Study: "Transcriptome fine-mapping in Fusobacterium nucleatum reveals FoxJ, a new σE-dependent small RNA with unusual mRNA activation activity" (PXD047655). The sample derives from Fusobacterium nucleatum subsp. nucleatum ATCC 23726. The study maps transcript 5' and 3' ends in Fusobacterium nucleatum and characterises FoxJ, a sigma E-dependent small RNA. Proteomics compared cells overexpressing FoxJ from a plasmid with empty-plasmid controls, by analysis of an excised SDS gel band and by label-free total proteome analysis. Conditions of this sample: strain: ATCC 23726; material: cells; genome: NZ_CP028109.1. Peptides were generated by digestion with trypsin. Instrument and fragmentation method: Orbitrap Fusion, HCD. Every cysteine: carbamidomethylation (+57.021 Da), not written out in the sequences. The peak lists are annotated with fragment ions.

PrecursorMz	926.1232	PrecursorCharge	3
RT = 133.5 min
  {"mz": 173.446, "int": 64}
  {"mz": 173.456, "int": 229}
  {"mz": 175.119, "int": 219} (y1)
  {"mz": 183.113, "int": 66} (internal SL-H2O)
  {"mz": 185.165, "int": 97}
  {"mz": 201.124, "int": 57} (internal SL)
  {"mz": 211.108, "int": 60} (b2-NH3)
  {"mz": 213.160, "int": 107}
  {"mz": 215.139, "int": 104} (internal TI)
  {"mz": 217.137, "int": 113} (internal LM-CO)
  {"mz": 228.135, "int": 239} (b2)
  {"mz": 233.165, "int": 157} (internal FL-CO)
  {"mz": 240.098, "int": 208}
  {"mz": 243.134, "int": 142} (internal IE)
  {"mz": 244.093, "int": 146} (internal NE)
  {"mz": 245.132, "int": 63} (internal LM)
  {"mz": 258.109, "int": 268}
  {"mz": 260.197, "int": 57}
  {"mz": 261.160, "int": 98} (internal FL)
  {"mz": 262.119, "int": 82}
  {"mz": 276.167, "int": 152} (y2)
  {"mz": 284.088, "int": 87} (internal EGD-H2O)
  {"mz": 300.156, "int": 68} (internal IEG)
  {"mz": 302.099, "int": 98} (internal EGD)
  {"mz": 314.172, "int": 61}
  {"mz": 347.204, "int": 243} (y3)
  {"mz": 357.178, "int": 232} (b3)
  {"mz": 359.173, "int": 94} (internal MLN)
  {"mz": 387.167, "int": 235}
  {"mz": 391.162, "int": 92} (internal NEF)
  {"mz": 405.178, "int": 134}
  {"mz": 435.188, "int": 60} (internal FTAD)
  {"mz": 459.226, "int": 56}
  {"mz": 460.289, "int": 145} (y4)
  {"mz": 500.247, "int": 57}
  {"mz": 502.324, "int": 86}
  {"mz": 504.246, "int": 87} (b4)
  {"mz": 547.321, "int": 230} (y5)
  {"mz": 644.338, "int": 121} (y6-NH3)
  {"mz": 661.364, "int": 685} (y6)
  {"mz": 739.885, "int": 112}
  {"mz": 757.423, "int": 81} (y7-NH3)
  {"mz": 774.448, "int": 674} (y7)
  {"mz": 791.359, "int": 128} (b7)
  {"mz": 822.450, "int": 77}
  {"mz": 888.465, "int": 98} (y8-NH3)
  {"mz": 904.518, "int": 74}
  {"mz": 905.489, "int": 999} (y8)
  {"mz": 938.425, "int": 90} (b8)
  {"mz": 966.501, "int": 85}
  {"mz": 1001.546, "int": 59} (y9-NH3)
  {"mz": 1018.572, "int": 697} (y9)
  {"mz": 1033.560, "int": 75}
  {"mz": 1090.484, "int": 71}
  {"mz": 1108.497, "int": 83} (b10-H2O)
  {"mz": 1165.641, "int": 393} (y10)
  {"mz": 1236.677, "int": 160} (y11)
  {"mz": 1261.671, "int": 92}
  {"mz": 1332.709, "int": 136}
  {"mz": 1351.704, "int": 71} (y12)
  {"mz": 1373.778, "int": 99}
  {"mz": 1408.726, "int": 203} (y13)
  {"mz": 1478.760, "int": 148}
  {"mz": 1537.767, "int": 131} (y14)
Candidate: LNEFTADFSTIEGDAFLMLNSLATR
Reliability: almost certain, 99%
Modifications: none | Theoretical neutral mass: 2775.3425 Da | Intensity explained: 74% | Bonds covered: 19 of 24 | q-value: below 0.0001 | From protein: Met-10+ like-protein (HMPREF0397_0168, D5RAD3) | Species: Fusobacterium nucleatum | Observed mass: 2775.348 Da | Order not fixed by the main ion series: L1-N2, T5-D7, S9-I11
Probably co-isolated: EQFIADLEAMTVLELK (2+, m/z 925.49): 258.11 = b2; 260.20 = y2; 405.18 = b3; 502.32 = y4; 904.52 = y8; 1033.56 = y9; 1261.67 = y11; 1332.71 = y12